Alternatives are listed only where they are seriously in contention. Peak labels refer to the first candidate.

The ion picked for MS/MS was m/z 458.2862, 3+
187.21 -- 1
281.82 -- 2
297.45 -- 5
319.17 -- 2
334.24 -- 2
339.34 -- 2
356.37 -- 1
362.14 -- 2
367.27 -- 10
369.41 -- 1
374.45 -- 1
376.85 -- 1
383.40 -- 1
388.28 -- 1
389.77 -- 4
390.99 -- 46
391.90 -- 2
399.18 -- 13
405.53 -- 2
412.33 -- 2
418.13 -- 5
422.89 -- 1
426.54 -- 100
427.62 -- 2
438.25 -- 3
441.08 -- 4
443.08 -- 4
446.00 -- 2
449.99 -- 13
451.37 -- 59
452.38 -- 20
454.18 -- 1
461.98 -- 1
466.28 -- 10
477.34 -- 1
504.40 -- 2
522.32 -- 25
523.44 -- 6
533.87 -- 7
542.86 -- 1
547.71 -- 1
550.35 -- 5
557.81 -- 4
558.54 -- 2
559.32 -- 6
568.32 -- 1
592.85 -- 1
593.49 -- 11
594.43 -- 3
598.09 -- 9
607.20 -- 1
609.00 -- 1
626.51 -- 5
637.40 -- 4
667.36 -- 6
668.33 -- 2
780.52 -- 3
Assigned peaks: 297.45 -> y3++, 390.99 -> b4++, 426.54 -> b5++, 451.37 -> y1+, 452.38 -> y1+ isotope, 522.32 -> y2+, 523.44 -> y2+ isotope, 593.49 -> y3+, 594.43 -> y3+ isotope, 667.36 -> b3+, 668.33 -> b3+ isotope, 780.52 -> b4+
Rank 1: [TMTpro]-AQYLAAK[TMTpro]
Confidence: high, 90%
Mods: a TMTpro tag on the N-terminus and a TMTpro tag on K7; Formula: C51[13C]14H107N11[15N]4O16; Calculated monoisotopic mass: 1371.8371 Da; Precursor error: -0.3 ppm; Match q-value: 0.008

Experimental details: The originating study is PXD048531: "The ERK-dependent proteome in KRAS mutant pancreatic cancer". Source species: Homo sapiens. The study maps ERK-dependent protein and phosphosite changes in KRAS mutant pancreatic cancer cell lines treated with the selective ERK1/2 inhibitor SCH772984 or DMSO for 1 and 24 h. Each cell line forms one TMTpro 16-plex set (quadruplicates per condition and time), fractionated by high-pH reversed phase and analysed for global proteome and Fe-NTA/TiO2-enriched phosphoproteome. The sample: material: cultured cells; health: pancreatic ductal adenocarcinoma (KRAS mutant); extract: total peptides (global proteome); multiplexed conditions: SCH772984 1 uM vs vehicle (DMSO), 1 h and 24 h; fraction: 16. Proteins were subjected to digestion with trypsin. Acquired on Orbitrap Fusion Lumos with CID. Low-resolution MS/MS; allow 0.5 m/z on fragment masses.